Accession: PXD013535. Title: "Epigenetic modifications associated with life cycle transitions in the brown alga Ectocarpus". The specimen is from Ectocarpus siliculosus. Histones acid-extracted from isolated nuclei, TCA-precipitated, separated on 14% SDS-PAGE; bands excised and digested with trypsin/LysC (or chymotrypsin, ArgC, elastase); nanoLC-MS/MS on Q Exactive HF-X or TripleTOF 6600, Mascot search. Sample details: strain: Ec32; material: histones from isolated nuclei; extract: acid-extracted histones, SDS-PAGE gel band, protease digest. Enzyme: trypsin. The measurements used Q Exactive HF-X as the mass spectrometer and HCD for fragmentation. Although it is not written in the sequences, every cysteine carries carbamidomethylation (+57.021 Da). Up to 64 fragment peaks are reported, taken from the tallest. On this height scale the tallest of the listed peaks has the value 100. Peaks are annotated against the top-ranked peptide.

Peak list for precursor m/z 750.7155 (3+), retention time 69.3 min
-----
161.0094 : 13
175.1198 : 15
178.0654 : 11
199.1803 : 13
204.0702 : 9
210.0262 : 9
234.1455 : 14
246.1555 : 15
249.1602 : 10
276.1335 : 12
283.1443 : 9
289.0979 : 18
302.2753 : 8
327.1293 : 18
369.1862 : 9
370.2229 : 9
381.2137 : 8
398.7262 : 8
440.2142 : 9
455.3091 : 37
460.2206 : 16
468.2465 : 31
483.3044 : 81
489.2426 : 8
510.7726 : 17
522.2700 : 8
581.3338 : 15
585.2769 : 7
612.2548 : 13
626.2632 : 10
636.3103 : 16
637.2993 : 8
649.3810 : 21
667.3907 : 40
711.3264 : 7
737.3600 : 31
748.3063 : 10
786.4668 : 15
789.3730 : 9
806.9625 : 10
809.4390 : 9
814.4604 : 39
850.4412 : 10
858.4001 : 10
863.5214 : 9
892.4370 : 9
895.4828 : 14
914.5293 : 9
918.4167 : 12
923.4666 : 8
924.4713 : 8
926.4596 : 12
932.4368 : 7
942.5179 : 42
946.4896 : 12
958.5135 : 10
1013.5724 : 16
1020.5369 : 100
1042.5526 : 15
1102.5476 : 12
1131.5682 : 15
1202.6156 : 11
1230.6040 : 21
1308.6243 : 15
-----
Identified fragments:
y2 +SK 234.1455
y3 +F 381.2137
y4 +S 468.2465
y5 +I 581.3338
y7 +DI 809.4390
y9 +PN 1020.5369
y9^2 510.7726
y11 +CQ 1308.6243
b3 +RVN 370.2229
b4 +I 483.3044
b6 +PS 667.3907
b7 +F 814.4604
b8 +Q 942.5179
b9 +C 1102.5476
b10 +Q 1230.6040
y10-NH3 1131.5682
b6-H2O 649.3810
b7-H2O^2 398.7262
b16-H2O^2 926.4596
a4 455.3091
a7 786.4668
a10 1202.6156
FQ internal 276.1335
QC internal 289.0979
PND internal 327.1293
PNDI internal 440.2142
PSFQ internal 460.2206
PSFQCQ internal 748.3063
Leading candidate: RVNIPSFQCQPNDIISFSK
Conf.: very high
Theoretical neutral mass: 2249.1263 Da; Precursor mass error: -0.7 ppm; Explained intensity: 62%; Backbone bonds with an ion: 12 of 18; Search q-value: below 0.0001; Measured neutral mass: 2249.125 Da